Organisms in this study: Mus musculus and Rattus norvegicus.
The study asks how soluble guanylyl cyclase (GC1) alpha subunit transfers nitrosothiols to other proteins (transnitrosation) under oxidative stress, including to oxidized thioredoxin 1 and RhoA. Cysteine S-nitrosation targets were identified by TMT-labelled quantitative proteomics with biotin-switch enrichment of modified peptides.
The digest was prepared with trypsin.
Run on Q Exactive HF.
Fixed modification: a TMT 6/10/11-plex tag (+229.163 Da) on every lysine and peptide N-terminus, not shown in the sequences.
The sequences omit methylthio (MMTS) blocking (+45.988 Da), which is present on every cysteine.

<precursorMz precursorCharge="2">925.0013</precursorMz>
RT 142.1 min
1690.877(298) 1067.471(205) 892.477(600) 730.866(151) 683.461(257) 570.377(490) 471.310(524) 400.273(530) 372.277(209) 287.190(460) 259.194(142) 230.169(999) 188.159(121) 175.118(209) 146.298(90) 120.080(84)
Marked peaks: 175.118 is y1; 1067.471 is y9; 287.190 is b1; 400.273 is b2; 471.310 is b3; 570.377 is b4; 683.461 is b5; 259.194 is a1; 372.277 is a2; 230.169 is cleaved tag
Candidate peptides:
1. GIAVIVTGQGEQYER (confidence 99%)
Mass error: -3.4 ppm | Cleavages seen: 7 of 14 | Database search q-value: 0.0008 | Measured neutral mass: 1847.988 Da